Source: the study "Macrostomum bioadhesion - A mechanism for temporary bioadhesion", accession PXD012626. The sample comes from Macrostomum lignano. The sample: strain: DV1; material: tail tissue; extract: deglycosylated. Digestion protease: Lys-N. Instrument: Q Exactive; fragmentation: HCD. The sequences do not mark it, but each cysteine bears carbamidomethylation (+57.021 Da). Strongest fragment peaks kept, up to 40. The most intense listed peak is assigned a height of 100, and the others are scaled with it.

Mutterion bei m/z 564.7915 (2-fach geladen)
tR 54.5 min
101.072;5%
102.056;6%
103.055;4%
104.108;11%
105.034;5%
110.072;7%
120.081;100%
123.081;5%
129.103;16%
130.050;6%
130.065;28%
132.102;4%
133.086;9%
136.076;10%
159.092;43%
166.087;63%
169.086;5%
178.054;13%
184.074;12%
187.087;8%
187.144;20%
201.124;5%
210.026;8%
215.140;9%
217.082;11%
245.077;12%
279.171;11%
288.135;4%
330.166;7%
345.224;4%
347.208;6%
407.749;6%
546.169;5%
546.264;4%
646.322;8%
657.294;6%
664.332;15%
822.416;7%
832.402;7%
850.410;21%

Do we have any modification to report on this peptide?
No, there is none to report.

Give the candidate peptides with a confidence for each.
KAFTDTWLF
Conf.: near certain

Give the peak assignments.
166.09 -> y1 | 279.17 -> y2 | 347.21 -> b3 | 664.33 -> b6 | 850.41 -> b7 | 646.32 -> b6-H2O | 832.40 -> b7-H2O | 822.42 -> a7 | 217.08 -> int TD | 288.14 -> int TW | 120.08 -> immonium F | 159.09 -> immonium W